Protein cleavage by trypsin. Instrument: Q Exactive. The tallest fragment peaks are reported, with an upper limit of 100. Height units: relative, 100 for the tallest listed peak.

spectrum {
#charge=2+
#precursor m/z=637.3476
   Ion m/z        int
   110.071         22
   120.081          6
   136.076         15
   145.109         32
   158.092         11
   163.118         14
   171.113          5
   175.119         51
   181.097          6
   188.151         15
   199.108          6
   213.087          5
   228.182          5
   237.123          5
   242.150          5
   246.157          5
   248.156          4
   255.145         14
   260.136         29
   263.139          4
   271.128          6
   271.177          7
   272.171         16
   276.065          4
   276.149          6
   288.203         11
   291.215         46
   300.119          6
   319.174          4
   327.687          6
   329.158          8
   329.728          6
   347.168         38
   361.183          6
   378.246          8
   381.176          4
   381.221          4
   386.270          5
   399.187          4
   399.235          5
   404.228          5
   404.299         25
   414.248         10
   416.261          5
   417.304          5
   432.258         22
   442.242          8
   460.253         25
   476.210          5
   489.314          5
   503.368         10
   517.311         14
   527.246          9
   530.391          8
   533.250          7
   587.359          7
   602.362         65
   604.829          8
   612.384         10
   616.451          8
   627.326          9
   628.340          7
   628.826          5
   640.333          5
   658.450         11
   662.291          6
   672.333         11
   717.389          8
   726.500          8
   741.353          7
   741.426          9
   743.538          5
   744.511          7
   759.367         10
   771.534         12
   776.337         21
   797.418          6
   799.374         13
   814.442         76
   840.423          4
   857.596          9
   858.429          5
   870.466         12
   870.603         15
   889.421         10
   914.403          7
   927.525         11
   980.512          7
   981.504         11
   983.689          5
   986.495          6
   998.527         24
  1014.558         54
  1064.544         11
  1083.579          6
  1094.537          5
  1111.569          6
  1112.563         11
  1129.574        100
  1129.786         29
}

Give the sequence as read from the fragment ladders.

For precursor m/z 637.3476 and charge 2+: neutral mass 1272.681 Da.

Stepping through the y ions from the C-terminus, beginning from water plus a proton (19.018):
y1 175.119: +156.101 = R
y2 288.203: +113.084 = L/I
y3 416.261: +128.058 = Q
y5 602.362: +186.101 = a gap that fits S + V (order open)
y6 717.389: +115.027 = D
y7 814.442: +97.053 = P
y8 927.525: +113.083 = L/I
y9 1014.558: +87.033 = S
End of the y ladder to MH+: 259.13 = possibly D, after taking off the terminal +144.10

Reading the b ions from the N-terminus, with a proton (1.007) as the start:
b1 260.136: +259.129 = possibly D, after taking off the terminal +144.10
b2 347.168: +87.032 = S
b3 460.253: +113.085 = L/I
b5 672.333: +212.080 = a gap that fits D + P (order open)
b6 759.367: +87.034 = S
b7 858.429: +99.062 = V
b8 986.495: +128.066 = Q
From the last b ion to the whole peptide (MH+, less water): 269.18 = a gap that fits L/I + R (order open)

What the steps support is [259.129 Da]SLPDSVQLR; they leave the rest open. Any L could be I.

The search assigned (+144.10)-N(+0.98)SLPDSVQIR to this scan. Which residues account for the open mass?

(+144.10)-N(+0.98) weighs 259.129, for the gap of 259.129.
Calculated mass 1272.680 Da; observed 1272.681 Da.

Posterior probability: 99%
Fragment ions: intact tag (145.109), y(1)-NH3 (158.092), y(1) (175.119), b(1) (260.136), y(2)-NH3 (271.177), y(2) (288.203), internal-PDS (300.119), a(2) (319.174), b(2)-H2O (329.158), b(2) (347.168), internal-PDSV (399.187), y(3)-NH3 (399.235), y(3) (416.261), a(3) (432.258), b(3)-H2O (442.242), b(3) (460.253), internal-PDSVQ (527.246), y(5) (602.362), prec-H2O++ (628.340), internal-PDSVQI (640.333), b(5) (672.333), y(6) (717.389), b(6)-H2O (741.353), b(6) (759.367), y(7)-NH3 (797.418), y(7) (814.442), b(7)-H2O (840.423), b(7) (858.429), y(8) (927.525), b(8) (986.495), y(9) (1014.558)